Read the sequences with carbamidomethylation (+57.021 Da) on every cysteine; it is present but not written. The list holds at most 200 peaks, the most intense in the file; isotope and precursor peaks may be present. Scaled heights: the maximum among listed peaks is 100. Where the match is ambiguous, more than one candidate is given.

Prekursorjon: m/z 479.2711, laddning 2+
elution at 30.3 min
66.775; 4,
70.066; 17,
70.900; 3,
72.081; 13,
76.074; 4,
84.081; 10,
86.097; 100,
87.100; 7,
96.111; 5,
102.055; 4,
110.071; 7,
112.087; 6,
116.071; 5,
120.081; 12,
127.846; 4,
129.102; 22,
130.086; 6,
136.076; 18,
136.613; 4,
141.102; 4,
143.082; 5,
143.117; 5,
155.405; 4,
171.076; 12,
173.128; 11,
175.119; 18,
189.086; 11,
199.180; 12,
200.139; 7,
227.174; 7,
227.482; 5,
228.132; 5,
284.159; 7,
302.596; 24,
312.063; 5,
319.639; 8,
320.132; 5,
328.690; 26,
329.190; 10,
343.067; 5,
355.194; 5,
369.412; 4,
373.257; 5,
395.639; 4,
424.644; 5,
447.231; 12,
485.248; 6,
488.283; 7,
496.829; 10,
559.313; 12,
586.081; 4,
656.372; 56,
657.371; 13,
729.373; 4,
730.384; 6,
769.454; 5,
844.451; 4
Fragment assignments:
175.119  y(1) +R
373.257  y(3) +VV
488.283  y(4) +D
559.313  y(5) +A
656.372  y(6) +P
328.690  y(6)(2+)
769.454  y(7) +L
189.086  b(2) +ST
171.076  b(2)-H2O
284.159  b(3)-H2O
70.066  immonium P
72.081  immonium V
86.097  immonium L/I
112.087  immonium R-NH3
87.100  immonium L/I+i
329.190  y(6)(2+)+i
657.371  y(6)+i
Proposed peptide: STLPADVVR [99%]
Mods: none
Formula: C41H72N12O14
Share of listed intensity explained: 54%
Bond coverage: 6 of 8
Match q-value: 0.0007

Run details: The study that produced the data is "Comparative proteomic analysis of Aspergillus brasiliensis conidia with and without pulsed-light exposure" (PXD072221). Taxon: Aspergillus brasiliensis CBS 101740. Enzyme: trypsin. The instrument was Q Exactive HF.